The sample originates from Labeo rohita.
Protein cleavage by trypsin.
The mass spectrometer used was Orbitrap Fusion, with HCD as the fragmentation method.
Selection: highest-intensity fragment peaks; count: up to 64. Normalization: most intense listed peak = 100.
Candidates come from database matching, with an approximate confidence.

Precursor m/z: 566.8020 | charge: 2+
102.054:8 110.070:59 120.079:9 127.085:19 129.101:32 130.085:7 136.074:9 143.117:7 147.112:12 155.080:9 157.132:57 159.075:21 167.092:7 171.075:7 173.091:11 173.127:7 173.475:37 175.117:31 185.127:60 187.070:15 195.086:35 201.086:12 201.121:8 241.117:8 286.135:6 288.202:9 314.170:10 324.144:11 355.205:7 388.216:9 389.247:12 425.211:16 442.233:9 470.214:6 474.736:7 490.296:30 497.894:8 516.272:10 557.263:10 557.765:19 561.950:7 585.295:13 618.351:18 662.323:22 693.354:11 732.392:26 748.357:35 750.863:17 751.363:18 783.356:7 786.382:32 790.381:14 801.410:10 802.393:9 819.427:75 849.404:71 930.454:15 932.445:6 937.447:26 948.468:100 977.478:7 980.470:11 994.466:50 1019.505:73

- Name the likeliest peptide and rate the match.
  IAESNQTTLR (0.99)

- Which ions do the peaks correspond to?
  102.054 immonium E, 157.132 a2, 173.091 int(AE-CO), 175.117 y1, 185.127 b2, 201.086 int(AE), 288.202 y2, 314.170 b3, 389.247 y3, 474.736 y8^2+, 490.296 y4, 618.351 y5, 732.392 y6, 801.410 y7-H2O, 802.393 y7-NH3, 819.427 y7, 930.454 y8-H2O, 948.468 y8, 1019.505 y9
Looks chimeric with: DAVTYTEHAK (2+), giving 147.112 y1, 187.070 b2, 286.135 b3, 355.205 y3, 585.295 y5, 748.357 y6, 849.404 y7